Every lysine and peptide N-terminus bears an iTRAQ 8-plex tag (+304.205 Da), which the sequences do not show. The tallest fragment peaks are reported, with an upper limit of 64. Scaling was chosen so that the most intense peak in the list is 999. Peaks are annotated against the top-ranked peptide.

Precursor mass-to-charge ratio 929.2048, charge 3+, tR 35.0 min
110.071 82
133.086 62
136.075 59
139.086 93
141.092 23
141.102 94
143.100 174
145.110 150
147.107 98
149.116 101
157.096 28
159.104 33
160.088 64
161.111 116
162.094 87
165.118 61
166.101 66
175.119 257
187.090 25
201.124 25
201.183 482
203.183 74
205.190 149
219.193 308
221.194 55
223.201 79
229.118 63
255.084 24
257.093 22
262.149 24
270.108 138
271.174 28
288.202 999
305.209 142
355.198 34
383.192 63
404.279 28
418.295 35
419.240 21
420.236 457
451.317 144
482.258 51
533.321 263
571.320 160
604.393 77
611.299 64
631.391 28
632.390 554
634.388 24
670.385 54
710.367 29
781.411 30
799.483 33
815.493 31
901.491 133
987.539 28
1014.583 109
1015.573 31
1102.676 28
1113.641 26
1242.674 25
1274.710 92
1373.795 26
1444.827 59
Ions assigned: y1+ (175.119); y2+ (288.202); y5+ (571.320); y6+ (670.385); y7+ (1102.676); y10+ (1373.795); y11+ (1444.827); b1+ (420.236); b2+ (533.321); b3+ (632.390); b6+ (901.491); b7+ (1014.583); b8+ (1113.641); b9+ (1242.674); y2-NH3+ (271.174); a3+ (604.393); internal-VG (157.096); internal-DI-CO (201.124); internal-DI (229.118); internal-PGD (270.108); internal-PGDI (383.192); internal-PGDIV (482.258); internal-PGDIVE (611.299); whole tag (305.209)
Rank 1: DIVPGDIVEVAVGDKVPADIR [0.99]
Modified residues: only the fixed ones | Calculated mass: 2784.5847 Da | Precursor error: +2.8 ppm | Intensity explained: 55% | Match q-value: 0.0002 | Residues whose order the peaks leave open: P4-D6, V12-D14, P17-D19

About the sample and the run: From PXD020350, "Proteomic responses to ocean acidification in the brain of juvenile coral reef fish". The sample material stems from Acanthochromis polyacanthus. Sample details: material: whole brain; time: juvenile, 5 weeks old; extract: protein, tryptic peptides, SCX fractionated; mixed channels: control and elevated CO2 (short-term, long-term, inter-generational) for sensitive and tolerant parental phenotypes. The peptides result from digestion with trypsin. Run on Q Exactive HF.